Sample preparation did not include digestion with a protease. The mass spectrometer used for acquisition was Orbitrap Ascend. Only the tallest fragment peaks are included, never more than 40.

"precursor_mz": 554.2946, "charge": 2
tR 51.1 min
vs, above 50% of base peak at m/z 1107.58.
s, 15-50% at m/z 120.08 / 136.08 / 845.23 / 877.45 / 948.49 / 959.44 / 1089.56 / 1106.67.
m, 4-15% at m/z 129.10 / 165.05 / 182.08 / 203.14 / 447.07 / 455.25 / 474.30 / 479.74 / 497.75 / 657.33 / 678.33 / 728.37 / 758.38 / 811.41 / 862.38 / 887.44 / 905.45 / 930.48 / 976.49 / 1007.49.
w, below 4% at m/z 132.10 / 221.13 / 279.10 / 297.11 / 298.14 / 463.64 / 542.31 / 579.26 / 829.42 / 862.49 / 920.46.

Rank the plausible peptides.
REKQDTFAL
Posterior probability: 99%

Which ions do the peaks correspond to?
132.10 (y1), 203.14 (y2), 542.31 (b4), 657.33 (b5), 758.38 (b6), 905.45 (b7), 976.49 (b8), 887.44 (b7-H2O), 479.74 (b8-H2O^2), 877.45 (a7), 948.49 (a8), 1107.58 (precursor), 120.08 (Imm-F)

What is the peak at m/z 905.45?
The ion b7 accounts for m/z 905.45: the first 7 residues (REKQDTF), charge 1+.

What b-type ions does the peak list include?
b4, b5, b6, b7 and b8.